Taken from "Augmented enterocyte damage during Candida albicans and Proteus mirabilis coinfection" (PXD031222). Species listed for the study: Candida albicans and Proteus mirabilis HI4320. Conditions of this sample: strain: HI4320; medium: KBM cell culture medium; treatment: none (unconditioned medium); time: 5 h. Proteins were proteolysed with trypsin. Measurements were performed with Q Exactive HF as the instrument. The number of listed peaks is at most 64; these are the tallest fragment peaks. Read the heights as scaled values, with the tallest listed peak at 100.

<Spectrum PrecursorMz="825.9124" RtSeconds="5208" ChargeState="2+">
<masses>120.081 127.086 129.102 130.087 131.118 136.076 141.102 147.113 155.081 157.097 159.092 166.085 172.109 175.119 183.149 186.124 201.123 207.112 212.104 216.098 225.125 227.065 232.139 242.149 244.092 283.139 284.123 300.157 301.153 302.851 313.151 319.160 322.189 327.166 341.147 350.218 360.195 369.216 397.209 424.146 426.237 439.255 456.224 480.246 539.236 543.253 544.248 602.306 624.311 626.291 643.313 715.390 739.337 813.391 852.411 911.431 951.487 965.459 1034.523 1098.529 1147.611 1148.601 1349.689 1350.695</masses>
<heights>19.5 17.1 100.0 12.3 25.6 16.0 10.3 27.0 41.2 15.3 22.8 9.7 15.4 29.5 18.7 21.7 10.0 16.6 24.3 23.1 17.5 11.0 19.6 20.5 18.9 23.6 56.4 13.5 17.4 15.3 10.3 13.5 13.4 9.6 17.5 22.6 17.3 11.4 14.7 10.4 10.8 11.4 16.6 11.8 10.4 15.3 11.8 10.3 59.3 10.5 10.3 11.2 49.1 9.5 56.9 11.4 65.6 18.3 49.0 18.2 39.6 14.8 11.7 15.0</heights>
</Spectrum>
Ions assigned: y1+ +R at 175.119, y2+ +G at 232.139, y3+ +Q at 360.195, y5+ +TY at 624.311, y6+ +D at 739.337, y7+ +I at 852.411, y8+ +V at 951.487, y9+ +M[+15.9949] at 1098.529, b2+ +VG at 157.097, y9-CH4SO+ at 1034.523, y10-CH4SO+ at 1147.611, a2+ at 129.102, internal GPG at 212.104, internal PGE at 284.123, internal GEL at 300.157, internal GPGE at 341.147, internal PGEL at 397.209, internal PGELM[+15.9949]V at 643.313, imm. Y at 136.076
Likeliest peptide: VGPGELM[+15.9949]VIDTYQGR
Estimated probability: 99%
Alternatives: none close
Chemical formula: C71H115N19O24S
Matched intensity: 49%
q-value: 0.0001
Taxon: Proteus mirabilis
Measured neutral mass: 1649.810 Da